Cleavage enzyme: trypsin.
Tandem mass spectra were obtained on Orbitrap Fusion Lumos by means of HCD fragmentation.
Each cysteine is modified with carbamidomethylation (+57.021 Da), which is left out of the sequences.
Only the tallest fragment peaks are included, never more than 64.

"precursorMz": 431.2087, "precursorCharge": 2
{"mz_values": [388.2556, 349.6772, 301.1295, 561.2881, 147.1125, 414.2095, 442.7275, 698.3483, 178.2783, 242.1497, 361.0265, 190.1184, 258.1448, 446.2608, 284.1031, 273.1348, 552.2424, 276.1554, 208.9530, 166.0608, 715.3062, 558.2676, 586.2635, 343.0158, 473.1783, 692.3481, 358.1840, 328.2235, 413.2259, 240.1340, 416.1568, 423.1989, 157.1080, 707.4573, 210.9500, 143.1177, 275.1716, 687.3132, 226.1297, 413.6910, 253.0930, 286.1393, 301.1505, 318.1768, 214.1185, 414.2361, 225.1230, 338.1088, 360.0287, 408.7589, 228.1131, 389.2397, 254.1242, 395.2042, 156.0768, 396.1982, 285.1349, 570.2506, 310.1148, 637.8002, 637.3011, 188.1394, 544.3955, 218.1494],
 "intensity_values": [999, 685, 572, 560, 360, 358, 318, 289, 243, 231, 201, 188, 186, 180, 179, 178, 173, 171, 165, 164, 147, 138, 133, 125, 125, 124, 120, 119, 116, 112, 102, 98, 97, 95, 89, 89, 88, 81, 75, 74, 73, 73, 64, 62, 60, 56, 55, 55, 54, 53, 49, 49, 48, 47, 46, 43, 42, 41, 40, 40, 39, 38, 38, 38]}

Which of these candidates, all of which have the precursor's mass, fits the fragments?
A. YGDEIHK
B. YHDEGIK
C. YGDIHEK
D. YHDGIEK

D, YHDGIEK. Ion matches (b and y): 4 for A, 8 for B, 6 for C and 12 for D.

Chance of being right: 0.99
Peak labels: 147.1125 = y1 | 276.1554 = y2 | 389.2397 = y3 | 446.2608 = y4 | 561.2881 = y5 | 698.3483 = y6 | 349.6772 = y6²⁺ | 301.1295 = b2 | 416.1568 = b3 | 473.1783 = b4 | 586.2635 = b5 | 715.3062 = b6 | 258.1448 = y2-H2O | 273.1348 = a2 | 558.2676 = a5 | 687.3132 = a6 | 286.1393 = internal DGI | 310.1148 = internal HDG | 423.1989 = internal HDGI